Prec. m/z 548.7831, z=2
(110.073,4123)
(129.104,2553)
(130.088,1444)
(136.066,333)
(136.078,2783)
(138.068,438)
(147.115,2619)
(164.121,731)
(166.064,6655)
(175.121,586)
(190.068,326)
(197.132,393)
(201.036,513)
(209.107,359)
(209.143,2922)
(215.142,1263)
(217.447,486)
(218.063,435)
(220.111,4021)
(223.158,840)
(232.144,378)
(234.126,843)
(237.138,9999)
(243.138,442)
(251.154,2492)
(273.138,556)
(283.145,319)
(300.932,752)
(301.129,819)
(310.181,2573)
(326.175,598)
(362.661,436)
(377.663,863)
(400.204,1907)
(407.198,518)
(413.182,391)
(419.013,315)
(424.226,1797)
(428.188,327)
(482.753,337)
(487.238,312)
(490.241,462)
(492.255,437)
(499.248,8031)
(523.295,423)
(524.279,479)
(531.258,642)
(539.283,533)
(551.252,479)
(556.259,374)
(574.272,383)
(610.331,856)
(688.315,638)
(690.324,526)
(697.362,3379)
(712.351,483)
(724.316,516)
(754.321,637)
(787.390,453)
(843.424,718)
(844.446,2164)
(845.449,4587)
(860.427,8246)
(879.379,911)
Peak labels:
ion	m/z
y_1 +K	147.115
y_2 +Y	310.181
y_3 +N	424.226
y_4 +V	523.295
y_5 +S	610.331
y_6 +S	697.362
y_7 +Y	860.427
y_8^2 +H	499.248
b_2 +VH	237.138
b_3 +Y	400.204
b_4 +S	487.238
b_5 +S	574.272
b_7 +VN	787.390
y_1-H2O	129.104
y_1-NH3	130.088
y_3-NH3	407.198
y_8-H2O^2	490.241
b_5-H2O	556.259
a_2	209.143
Imm-H	110.073
Imm-Y	136.078
Ranked matches:
1) VHYSSVNYK (99%)
PTMs: none
Chemical formula: C50H73N13O15
Share of listed intensity explained: 58%
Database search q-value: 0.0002
Observed mass: 1095.552 Da

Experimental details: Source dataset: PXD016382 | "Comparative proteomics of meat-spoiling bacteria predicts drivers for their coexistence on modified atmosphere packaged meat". Experimental condition: material: bacterial cells; medium: meat simulation medium; time: exponential growth phase. The protein sample was treated with trypsin for digestion. Mass spectrometer Q Exactive HF-X, fragmentation HCD.